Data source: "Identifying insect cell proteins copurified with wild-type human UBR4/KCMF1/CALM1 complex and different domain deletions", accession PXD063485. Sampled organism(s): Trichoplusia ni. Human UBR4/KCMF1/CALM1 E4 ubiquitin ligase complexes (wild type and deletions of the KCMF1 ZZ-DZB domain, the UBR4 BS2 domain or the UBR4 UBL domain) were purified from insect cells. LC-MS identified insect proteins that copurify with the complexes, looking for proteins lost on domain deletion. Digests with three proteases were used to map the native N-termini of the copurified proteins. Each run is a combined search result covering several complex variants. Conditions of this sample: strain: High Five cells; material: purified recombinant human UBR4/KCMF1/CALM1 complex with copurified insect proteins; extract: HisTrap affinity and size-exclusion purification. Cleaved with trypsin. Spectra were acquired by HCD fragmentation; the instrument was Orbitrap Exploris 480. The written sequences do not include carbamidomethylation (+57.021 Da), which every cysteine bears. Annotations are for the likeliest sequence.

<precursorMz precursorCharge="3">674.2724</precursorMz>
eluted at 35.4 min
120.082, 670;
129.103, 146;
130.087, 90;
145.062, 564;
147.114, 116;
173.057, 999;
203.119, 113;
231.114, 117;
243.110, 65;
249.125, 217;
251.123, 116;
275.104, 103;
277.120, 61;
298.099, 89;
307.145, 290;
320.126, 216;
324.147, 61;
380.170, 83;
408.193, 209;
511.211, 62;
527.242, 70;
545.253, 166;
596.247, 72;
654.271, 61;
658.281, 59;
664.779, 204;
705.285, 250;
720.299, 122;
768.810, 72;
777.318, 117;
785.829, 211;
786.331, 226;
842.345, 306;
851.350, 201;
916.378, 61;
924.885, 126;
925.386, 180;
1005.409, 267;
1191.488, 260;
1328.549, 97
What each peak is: {"y1": 147.114, "y2": 307.145, "y3": 408.193, "y4": 545.253, "y5": 705.285, "y6": 842.345, "y7": 1005.409, "y8": 1191.488, "y8²⁺": 596.247, "y9": 1328.549, "y9²⁺": 664.779, "y11²⁺": 785.829, "y12²⁺": 851.350, "y13²⁺": 924.885, "b1": 173.057, "b2": 320.126, "y1-H2O": 129.103, "y1-NH3": 130.087, "y4-H2O": 527.242, "y10-NH3²⁺": 720.299, "y11-NH3²⁺": 777.318, "y13-NH3²⁺": 916.378, "a1": 145.062, "NQ internal": 243.110, "HC internal": 298.099, "HW internal": 324.147, "NQH internal": 380.170, "MNQH internal": 511.211, "F immonium": 120.082, "y11²⁺ iso1": 786.331, "y13²⁺ iso1": 925.386}
Proposed peptide: [Carbamyl]-EFMNQHWYHCHTCK - 0.90
Modified residues: carbamylation on the N-terminus | Precursor error: +1.3 ppm | Intensity explained: 88% | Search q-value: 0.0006